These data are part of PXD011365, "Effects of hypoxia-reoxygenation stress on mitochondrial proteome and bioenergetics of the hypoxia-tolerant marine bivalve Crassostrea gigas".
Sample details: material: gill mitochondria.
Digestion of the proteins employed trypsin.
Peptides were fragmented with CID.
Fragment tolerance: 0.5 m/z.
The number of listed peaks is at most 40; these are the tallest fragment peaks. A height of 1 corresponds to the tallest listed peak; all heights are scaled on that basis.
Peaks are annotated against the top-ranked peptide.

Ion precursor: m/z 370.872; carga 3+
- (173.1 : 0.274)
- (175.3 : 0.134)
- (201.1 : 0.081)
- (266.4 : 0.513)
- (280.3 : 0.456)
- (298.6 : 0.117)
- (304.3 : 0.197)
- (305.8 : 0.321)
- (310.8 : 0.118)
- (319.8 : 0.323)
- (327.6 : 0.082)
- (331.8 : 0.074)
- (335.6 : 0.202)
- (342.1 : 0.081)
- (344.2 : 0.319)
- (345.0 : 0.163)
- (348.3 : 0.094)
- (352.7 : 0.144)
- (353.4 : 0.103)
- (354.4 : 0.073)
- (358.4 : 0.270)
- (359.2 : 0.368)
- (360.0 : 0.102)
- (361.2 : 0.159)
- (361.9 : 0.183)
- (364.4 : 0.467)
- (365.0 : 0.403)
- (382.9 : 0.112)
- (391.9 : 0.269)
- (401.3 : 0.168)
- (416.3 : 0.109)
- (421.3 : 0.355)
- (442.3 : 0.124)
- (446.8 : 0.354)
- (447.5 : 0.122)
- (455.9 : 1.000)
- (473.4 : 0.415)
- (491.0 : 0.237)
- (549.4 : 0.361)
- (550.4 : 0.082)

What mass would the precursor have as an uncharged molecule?
It is 1109.594 Da, since (m/z − 1.00728) × 3 gives that value.

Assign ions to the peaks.
175.3,y_1
359.2,y_3
416.3,y_4
473.4,y_5
305.8,y_6 2+
391.9,y_8 2+
455.9,y_9 2+
201.1,b_2
319.8,b_6 2+
348.3,b_7 2+
365.0,precursor-H2O 3+
360.0,y_3 iso1

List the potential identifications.
* SLKGDHGGALR 0.99

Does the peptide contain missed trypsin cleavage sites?
The number of missed sites is 1: after K3.